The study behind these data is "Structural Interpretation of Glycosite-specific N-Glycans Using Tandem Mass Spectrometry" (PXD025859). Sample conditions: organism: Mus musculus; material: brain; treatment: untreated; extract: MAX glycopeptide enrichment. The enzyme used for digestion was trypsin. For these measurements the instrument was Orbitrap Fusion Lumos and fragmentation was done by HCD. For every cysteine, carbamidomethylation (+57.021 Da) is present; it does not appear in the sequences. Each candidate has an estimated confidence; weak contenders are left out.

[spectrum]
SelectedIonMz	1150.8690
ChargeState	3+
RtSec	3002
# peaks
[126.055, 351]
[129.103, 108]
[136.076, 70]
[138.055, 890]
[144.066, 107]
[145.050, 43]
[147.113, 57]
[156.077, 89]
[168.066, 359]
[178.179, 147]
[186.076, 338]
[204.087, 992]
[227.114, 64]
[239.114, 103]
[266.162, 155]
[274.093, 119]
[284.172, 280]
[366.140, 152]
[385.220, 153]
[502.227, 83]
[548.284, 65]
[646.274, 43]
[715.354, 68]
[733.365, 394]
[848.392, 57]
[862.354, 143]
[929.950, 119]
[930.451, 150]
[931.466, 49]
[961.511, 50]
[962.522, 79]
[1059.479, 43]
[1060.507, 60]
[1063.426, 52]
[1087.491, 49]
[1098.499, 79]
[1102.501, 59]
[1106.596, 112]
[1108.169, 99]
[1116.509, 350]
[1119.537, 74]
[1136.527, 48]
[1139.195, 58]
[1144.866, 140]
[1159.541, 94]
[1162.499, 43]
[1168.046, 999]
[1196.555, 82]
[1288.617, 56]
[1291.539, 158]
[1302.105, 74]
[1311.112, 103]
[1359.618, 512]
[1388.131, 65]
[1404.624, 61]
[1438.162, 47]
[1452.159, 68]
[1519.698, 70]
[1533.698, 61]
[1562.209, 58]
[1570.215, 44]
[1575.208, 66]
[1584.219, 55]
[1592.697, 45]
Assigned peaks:
ion	m/z
y1 +K	147.113
y2 +H	284.172
y3 +T	385.220
y4 +Y	548.284
y6 +GQ	733.365
y7 +N[+0.9840]	848.392
y10 +PGG	1059.479
y11 +G	1116.509
y15	1592.697
b4	502.227
b8	862.354
b11 +GSG	1063.426
b12 +V	1162.499
b13 +E	1291.539
b13^2	646.274
b14 +I	1404.624
b18^2	929.950
b22^2	1168.046
b23^2 +G	1196.555
b26^2 +PGG	1302.105
b27^2 +N[+0.9840]	1359.618
b28^2 +G	1388.131
b29^2 +Q	1452.159
b30^2 +Y	1533.698
b31^2 +T	1584.219
y1-18	129.103
y2-18	266.162
y6-18	715.354
y11-18	1098.499
y21-17^2	1136.527
b2-17	227.114
b22-17^2	1159.541
b31-18^2	1575.208
parent-18^3	1144.866
internal-TH	239.114
immonium Y	136.076
b18^2 13C	930.451
Top candidate: SREESSGEGSGVEILANRPYTDGPGGN[+0.9840]GQYTHK
Confidence in the match: 99%
Runners-up: none
Calculated mass: 3449.5720 Da
Error: +3.8 ppm
Matched intensity: 53%
Cleavages seen: 16 of 32
Protein match: Membrane-associated phosphatidylinositol transfer protein 1 (Pitpnm1, O35954)
Location: 29-61
Taxon: Mus musculus
Precursor neutral mass: 3449.585 Da
Residues the ladder does not order: S1-E4, S5-E8, G9-G11, L15-R18, P19-D22, P24-G26